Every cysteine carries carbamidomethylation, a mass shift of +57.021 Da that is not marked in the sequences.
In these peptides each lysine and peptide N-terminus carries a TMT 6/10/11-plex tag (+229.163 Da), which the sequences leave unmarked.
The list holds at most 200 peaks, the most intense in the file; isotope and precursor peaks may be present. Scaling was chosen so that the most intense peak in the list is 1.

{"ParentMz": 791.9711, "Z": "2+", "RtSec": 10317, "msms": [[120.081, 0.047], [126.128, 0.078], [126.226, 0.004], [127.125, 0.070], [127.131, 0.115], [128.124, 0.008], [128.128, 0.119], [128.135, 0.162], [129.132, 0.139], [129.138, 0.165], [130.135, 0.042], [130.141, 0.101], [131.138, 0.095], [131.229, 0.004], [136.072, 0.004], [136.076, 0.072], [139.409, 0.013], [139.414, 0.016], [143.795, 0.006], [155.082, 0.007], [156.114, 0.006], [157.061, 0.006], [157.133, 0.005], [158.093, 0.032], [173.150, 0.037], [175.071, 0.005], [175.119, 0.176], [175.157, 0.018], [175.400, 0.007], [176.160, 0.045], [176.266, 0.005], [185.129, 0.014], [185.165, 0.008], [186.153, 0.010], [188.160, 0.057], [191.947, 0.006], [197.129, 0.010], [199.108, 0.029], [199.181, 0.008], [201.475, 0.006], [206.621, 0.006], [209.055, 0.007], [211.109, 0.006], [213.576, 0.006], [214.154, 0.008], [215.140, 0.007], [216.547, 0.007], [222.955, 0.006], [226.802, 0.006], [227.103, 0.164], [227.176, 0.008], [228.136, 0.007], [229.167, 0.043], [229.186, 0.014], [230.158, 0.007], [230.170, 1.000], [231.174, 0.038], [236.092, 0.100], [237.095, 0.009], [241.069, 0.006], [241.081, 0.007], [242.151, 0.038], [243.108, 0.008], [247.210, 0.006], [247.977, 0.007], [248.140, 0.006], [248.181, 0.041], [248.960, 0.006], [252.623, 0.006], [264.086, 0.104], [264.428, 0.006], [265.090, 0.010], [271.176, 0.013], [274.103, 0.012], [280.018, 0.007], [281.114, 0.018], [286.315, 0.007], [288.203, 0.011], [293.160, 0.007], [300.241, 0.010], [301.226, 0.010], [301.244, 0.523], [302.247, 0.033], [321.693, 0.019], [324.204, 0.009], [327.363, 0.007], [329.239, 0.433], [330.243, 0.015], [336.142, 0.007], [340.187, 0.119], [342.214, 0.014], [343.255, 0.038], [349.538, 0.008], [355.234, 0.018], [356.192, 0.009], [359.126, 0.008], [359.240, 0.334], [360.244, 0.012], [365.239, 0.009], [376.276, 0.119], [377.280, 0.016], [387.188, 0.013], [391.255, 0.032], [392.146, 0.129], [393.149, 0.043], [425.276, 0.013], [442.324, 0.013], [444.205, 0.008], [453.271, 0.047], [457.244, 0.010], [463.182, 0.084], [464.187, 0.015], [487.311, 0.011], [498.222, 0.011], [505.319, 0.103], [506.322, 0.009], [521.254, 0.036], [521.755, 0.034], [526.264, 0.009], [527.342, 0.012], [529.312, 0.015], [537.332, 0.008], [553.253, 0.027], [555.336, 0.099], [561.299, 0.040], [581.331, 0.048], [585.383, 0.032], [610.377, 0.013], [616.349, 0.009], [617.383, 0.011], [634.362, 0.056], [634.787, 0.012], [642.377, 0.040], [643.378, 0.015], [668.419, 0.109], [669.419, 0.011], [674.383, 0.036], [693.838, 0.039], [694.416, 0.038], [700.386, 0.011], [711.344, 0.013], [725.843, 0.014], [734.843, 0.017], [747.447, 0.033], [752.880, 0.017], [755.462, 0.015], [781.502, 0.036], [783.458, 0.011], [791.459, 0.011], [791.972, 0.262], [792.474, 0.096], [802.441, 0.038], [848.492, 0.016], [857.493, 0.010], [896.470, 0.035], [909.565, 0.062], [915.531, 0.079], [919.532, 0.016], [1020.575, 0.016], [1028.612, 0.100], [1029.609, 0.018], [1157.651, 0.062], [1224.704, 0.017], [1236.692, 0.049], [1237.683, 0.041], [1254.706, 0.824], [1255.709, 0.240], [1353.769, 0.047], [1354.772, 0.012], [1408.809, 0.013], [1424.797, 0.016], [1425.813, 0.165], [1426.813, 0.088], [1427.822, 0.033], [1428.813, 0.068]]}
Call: VPEILQLSDALR
Probability correct: 99%
Mods: only the fixed ones
Molecular formula: C68[13C]4H124N17[15N]O21
Monoisotopic mass: 1581.9293 Da
Precursor error: -1.0 ppm
Cleavages seen: 10 of 11
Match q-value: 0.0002
Taxon: Homo sapiens
Measured neutral mass: 1581.928 Da
Order not shown by the fragments: S8-D9
Fragment ions: 126.128 = tag reporter | 127.125 = tag reporter | 127.131 = tag reporter | 128.124 = tag reporter | 128.128 = tag reporter | 128.135 = tag reporter | 129.132 = tag reporter | 129.138 = tag reporter | 130.135 = tag reporter | 130.141 = tag reporter | 131.138 = tag reporter | 157.133 = int. AL-CO | 158.093 = y1-NH3 | 175.119 = y1 | 185.129 = int. AL | 199.108 = int. PE-CO | 199.181 = int. IL-CO | 214.154 = int. LQ-CO | 227.103 = int. PE | 227.176 = int. IL | 230.170 = intact tag | 231.174 = intact tag iso1 | 242.151 = int. LQ | 271.176 = y2-NH3 | 274.103 = int. SDA | 288.203 = y2 | 301.244 = a1 | 302.247 = a1 iso1 | 329.239 = b1 | 330.243 = b1 iso1 | 340.187 = int. PEI | 342.214 = y3-NH3 | 355.234 = int. ILQ | 359.240 = y3 | 360.244 = y3 iso1 | 387.188 = int. LSDA | 453.271 = int. PEIL | 457.244 = y4-NH3 | 527.342 = a3 | 555.336 = b3 | 561.299 = y5 | 581.331 = int. PEILQ | 668.419 = b4 | 669.419 = b4 iso1 | 674.383 = y6 | 694.416 = int. PEILQL | 781.502 = b5 | 783.458 = prec-NH3^2 | 791.972 = prec^2 | 792.474 = prec^2 iso1 | 802.441 = y7 | 909.565 = b6 | 915.531 = y8 | 1028.612 = y9 | 1029.609 = y9 iso1 | 1157.651 = y10 | 1224.704 = b9 | 1236.692 = y11-H2O | 1254.706 = y11 | 1255.709 = y11 iso1

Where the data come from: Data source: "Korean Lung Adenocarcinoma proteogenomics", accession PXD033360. Taxonomy: Homo sapiens. Recorded for this sample: material: lung tissue; clinical group: never-smoker lung adenocarcinoma without EGFR or ALK alteration; extract: tryptic peptides, high-pH reversed-phase fraction, global proteome; fraction: 13. Protein digestion was performed with trypsin. Instrument used: Q Exactive. Fragmentation used: HCD.